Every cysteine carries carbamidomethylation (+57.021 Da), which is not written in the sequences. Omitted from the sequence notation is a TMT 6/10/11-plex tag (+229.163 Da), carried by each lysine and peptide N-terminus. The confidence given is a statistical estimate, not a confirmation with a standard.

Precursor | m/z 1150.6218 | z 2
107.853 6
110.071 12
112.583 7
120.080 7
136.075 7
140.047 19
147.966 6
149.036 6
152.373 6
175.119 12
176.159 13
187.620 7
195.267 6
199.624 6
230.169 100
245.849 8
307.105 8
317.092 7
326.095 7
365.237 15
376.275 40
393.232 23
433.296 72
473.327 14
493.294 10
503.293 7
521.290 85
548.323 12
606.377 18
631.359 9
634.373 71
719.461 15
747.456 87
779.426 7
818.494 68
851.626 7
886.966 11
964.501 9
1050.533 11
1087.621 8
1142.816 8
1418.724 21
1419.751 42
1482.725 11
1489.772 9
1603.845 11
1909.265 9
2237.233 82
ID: YQILAPTAVSGQFM(ox)DGK, 0.99
Chemical formula: C98[13C]8H168N22[15N]2O30S
Matched intensity: 64%
Protein: Myosin motor domain-containing protein (NEMVEDRAFT_v1g60683, A7RUF8)
Protein's organism: Nematostella vectensis
Labelled peaks: F immonium (120.080), Y immonium (136.075), tag ion (230.169), a1 (365.237), y1 (376.275), b1 (393.232), y2 (433.296), a2 (493.294), b2 (521.290), y3 (548.323), a3 (606.377), y4-CH4SO (631.359), b3 (634.373), a4 (719.461), b4 (747.456), b5 (818.494), y8-CH4SO (1050.533), b8 (1087.621), y13-CH4SO (1489.772)

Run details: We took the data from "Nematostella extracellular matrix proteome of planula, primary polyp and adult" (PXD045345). Sample origin: Nematostella vectensis. The sample: material: decellularized mesoglea (extracellular matrix). The protein sample was treated with trypsin for digestion. Measured on Q Exactive.